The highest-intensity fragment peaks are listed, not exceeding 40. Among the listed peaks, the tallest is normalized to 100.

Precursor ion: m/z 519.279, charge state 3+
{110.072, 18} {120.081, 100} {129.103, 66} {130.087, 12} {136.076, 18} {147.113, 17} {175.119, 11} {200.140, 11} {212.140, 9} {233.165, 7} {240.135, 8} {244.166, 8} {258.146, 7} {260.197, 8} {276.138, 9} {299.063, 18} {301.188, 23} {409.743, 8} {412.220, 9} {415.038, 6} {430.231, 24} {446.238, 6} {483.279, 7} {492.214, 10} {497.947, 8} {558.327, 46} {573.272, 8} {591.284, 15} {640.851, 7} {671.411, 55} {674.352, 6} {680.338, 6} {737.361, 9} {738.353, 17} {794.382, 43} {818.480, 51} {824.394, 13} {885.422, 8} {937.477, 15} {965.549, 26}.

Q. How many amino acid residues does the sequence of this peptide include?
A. 13 residues long.

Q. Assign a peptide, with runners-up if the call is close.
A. M(ox)KESVFFIKEGPK
Confidence in the match: 99%

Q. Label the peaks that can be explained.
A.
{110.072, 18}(unassigned) {120.081, 100}(immonium F) {129.103, 66}(y1-H2O) {130.087, 12}(y1-NH3) {136.076, 18}(unassigned) {147.113, 17}(y1) {175.119, 11}(unassigned) {200.140, 11}(unassigned) {212.140, 9}(b2-CH4SO) {233.165, 7}(unassigned) {240.135, 8}(int. KE-H2O) {244.166, 8}(y2) {258.146, 7}(int. KE) {260.197, 8}(unassigned) {276.138, 9}(b2) {299.063, 18}(unassigned) {301.188, 23}(y3) {409.743, 8}(y7++) {412.220, 9}(y4-H2O) {415.038, 6}(unassigned) {430.231, 24}(y4) {446.238, 6}(unassigned) {483.279, 7}(y8++) {492.214, 10}(b4) {497.947, 8}(p-CH4SO+++) {558.327, 46}(y5) {573.272, 8}(b5-H2O) {591.284, 15}(b5) {640.851, 7}(y11++) {671.411, 55}(y6) {674.352, 6}(b6-CH4SO) {680.338, 6}(unassigned) {737.361, 9}(unassigned) {738.353, 17}(b6) {794.382, 43}(unassigned) {818.480, 51}(y7) {824.394, 13}(unassigned) {885.422, 8}(b7) {937.477, 15}(unassigned) {965.549, 26}(y8).

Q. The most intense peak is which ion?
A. mz=120.081; ion=immonium F; description=the immonium ion of phenylalanine

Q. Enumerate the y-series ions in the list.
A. y1, y2, y3, y4, y5, y6, y7, y8 and y11.

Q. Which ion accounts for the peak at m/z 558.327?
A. m/z 558.327 = y5; the last 5 residues (KEGPK), charge 1+.

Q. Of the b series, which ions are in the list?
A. b2, b4, b5, b6 and b7.